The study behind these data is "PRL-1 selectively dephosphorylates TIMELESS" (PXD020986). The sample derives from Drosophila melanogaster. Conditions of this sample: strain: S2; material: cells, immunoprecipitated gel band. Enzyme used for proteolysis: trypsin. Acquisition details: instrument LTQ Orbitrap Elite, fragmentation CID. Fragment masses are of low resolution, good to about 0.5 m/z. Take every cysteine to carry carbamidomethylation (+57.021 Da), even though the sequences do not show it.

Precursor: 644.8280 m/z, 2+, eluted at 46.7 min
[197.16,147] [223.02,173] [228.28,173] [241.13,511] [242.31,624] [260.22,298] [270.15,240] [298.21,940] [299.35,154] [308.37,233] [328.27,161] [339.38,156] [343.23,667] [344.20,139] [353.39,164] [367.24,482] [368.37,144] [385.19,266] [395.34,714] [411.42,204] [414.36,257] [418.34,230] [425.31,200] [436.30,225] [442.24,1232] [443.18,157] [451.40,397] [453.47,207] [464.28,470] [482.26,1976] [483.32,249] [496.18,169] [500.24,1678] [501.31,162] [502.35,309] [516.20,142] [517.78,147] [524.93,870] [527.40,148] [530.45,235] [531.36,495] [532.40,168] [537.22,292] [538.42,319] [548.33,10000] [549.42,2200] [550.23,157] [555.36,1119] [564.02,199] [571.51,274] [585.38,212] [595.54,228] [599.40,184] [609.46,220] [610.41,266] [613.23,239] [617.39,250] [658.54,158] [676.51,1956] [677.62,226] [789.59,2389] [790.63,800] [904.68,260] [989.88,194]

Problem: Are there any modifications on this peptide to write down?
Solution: Yes, this peptide has cyclisation to pyroglutamate on the N-terminus.

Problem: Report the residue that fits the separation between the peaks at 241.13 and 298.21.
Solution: The interval measures 57.08 and matches glycine (G), residue mass 57.02.

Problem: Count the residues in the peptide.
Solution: Residues: 11.

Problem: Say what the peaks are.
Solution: 451.40 is y3 +YLR, 548.33 is y4 +P, 676.51 is y5 +K, 789.59 is y6 +L, 395.34 is y6++, 904.68 is y7 +D, 524.93 is y9++ +GS, 241.13 is b2 +(pyro)-QE, 298.21 is b3 +G, 385.19 is b4 +S, 500.24 is b5 +D, 613.23 is b6 +L, 530.45 is y4-H2O, 531.36 is y4-NH3, 367.24 is b4-H2O, 482.26 is b5-H2O, 270.15 is a3, 585.38 is a6, 368.37 is b4-H2O isotope, 501.31 is b5 isotope, 532.40 is y4-NH3 isotope, 549.42 is y4 isotope, 677.62 is y5 isotope, 790.63 is y6 isotope

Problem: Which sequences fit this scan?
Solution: (pyro)-QEGSDLKPYLR
Match confidence: 0.99

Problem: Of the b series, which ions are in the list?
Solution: b2, b3, b4, b5 and b6.